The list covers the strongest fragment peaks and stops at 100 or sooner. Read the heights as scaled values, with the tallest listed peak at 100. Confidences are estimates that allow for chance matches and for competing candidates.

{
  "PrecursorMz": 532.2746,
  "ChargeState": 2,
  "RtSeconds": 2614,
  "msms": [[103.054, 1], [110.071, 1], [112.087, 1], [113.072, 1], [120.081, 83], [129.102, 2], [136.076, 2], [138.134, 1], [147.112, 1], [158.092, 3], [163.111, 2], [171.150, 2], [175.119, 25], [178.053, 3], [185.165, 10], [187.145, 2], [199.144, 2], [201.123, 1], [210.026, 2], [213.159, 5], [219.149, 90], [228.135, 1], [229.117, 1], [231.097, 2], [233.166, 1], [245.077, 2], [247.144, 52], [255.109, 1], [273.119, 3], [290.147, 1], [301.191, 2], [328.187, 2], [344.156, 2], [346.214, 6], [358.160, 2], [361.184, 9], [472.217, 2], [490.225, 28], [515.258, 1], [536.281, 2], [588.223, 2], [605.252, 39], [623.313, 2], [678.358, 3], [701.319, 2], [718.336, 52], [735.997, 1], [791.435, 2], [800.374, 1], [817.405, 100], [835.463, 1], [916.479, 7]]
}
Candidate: FVVLDEADR
Confidence: 99%
Alternatives: none close
Modified residues: none
Elemental formula: C47H74N12O16
Explained intensity: 93%
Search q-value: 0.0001
Measured neutral mass: 1062.535 Da
Residues the ladder does not order: none
Fragment annotation: 817.405 y7, 219.149 a2, 120.081 imm. F, 247.144 b2, 718.336 y6, 605.252 y5, 490.225 y4, 175.119 y1, 185.165 internal-VL-CO, 361.184 y3, 916.479 y8, 346.214 b3, 213.159 internal-VL, 158.092 y1-NH3, 273.119 y2-NH3, 171.150 internal-VV-CO, 328.187 internal-VLD, 472.217 y4-H2O, 344.156 y3-NH3, 588.223 y5-NH3, 245.077 internal-DE, 358.160 internal-LDE, 199.144 internal-VV, 229.117 internal-LD, 201.123 internal-LD-CO, 112.087 imm. R-NH3, 800.374 y7-NH3, 290.147 y2

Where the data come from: Proteins were digested with trypsin. Data were collected with HCD fragmentation on Q Exactive.